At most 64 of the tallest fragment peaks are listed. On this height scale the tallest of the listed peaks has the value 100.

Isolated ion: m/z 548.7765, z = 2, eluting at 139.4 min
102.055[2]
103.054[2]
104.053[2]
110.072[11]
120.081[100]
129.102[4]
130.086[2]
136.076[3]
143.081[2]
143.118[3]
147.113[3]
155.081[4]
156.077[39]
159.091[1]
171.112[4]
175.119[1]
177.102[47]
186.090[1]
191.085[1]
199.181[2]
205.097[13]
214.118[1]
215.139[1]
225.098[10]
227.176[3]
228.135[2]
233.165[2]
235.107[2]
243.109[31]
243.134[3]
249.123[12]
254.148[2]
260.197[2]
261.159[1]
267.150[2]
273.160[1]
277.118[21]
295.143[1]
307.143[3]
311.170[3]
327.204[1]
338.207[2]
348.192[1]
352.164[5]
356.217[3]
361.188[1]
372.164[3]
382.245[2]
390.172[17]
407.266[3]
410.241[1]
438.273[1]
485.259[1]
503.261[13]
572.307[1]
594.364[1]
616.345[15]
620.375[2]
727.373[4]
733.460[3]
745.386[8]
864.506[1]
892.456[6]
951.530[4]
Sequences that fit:
1) GFFELLFSH [0.99]
Mods: none
Theoretical neutral mass: 1095.5389 Da
Precursor error: -0.4 ppm
Intensity explained: 81%
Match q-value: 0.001
Observed mass: 1095.538 Da
Termini: one end was not made by the enzyme
Peak identities:
| m/z | ion |
|---|---|
| 102.06 | E immonium |
| 110.07 | H immonium |
| 120.08 | F immonium |
| 156.08 | y1 |
| 177.10 | a2 |
| 199.18 | internal LL-CO |
| 205.10 | b2 |
| 215.14 | internal EL-CO |
| 225.10 | y2-H2O |
| 227.18 | internal LL |
| 233.17 | internal LF-CO |
| 235.11 | internal FS |
| 243.11 | y2 |
| 243.13 | internal EL |
| 249.12 | internal FE-CO |
| 261.16 | internal LF |
| 267.15 | internal FF-CO |
| 277.12 | internal FE |
| 295.14 | internal FF |
| 338.21 | internal ELL-H2O |
| 348.19 | internal LFS |
| 352.16 | b3 |
| 356.22 | internal ELL |
| 372.16 | y3-H2O |
| 503.26 | y4 |
| 616.35 | y5 |
| 727.37 | y6-H2O |
| 745.39 | y6 |
| 892.46 | y7 |

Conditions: Species of origin: Mus musculus. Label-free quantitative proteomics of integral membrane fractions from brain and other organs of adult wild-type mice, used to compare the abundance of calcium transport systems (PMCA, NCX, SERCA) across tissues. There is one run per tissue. Membrane preparations extracted with 100 mM Na2CO3 pH 11, pellets solubilized in ComplexioLyte91, short SDS-PAGE, in-gel tryptic digestion; nanoLC C18 reversed-phase, LTQ Orbitrap XL (also Q Exactive HF-X), label-free quantification. Conditions of this sample: genotype: wild type; material: kidney; extract: integral membrane fraction (carbonate-extracted); time: adult. Digest: trypsin.